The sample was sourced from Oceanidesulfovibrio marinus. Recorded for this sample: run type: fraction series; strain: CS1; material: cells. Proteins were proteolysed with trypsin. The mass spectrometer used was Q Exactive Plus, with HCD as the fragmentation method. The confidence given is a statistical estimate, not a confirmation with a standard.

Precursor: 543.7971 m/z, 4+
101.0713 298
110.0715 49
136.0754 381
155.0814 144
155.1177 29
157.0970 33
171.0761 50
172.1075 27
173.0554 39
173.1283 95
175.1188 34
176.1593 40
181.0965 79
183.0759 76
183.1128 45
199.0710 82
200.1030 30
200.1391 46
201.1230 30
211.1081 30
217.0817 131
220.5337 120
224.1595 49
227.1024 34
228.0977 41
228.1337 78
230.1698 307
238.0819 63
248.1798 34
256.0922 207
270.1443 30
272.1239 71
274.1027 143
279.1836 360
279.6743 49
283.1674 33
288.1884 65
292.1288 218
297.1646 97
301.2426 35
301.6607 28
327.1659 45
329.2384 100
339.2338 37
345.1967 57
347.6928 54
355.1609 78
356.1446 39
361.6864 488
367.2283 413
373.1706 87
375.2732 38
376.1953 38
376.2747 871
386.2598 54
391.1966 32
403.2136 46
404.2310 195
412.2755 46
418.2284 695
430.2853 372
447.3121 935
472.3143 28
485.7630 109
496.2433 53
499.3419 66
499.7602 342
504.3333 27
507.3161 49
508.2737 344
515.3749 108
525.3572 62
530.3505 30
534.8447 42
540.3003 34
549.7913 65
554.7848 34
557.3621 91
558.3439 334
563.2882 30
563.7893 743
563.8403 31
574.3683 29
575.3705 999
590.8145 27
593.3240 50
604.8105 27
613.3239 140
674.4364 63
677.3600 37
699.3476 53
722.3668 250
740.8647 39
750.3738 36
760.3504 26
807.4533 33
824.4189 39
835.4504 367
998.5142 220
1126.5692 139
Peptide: (tmt)-HPEEIYQVGDTVQAK(tmt)
Match confidence: 0.99
PTMs: a TMT 6/10/11-plex tag on the N-terminus and a TMT 6/10/11-plex tag on K15
Formula: C91[13C]8H156N22[15N]2O30
Theoretical neutral mass: 2171.1628 Da
Precursor mass error: -1.6 ppm
Backbone bonds with an ion: 12 of 14
Protein: Small ribosomal subunit protein bS1 (DQK91_03295, A0A6P1ZKT8)
Protein positions: 420-434
Annotated peaks: 376.2747 y(1), 447.3121 y(2), 224.1595 y(2)++, 575.3705 y(3), 288.1884 y(3)++, 674.4364 y(4), 367.2283 b(1), 593.3240 b(3), 297.1646 b(3)++, 722.3668 b(4), 361.6864 b(4)++, 835.4504 b(5), 418.2284 b(5)++, 998.5142 b(6), 499.7602 b(6)++, 1126.5692 b(7), 563.7893 b(7)++, 613.3239 b(8)++, 699.3476 b(10)++, 430.2853 y(2)-NH3, 557.3621 y(3)-H2O, 558.3439 y(3)-NH3, 279.6743 y(3)-NH3++, 554.7848 b(7)-H2O++, 604.8105 b(8)-NH3++, 740.8647 b(11)-H2O++, 339.2338 a(1), 807.4533 a(5), 157.0970 int(VG), 172.1075 int(QA-CO), 173.0554 int(GD), 173.1283 int(TV-CO), 183.1128 int(TV-H2O), 199.0710 int(DT-H2O), 200.1030 int(QA), 200.1391 int(QV-CO), 201.1230 int(TV), 217.0817 int(DT), 227.1024 int(PE), 228.1337 int(QV), 256.0922 int(GDT-H2O), 272.1239 int(VGD), 274.1027 int(GDT), 292.1288 int(YQ), 356.1446 int(PEE), 373.1706 int(VGDT), 391.1966 int(YQV), 760.3504 int(PEEIYQ), 101.0713 Imm-Q, 110.0715 Imm-H, 136.0754 Imm-Y, 230.1698 tag ion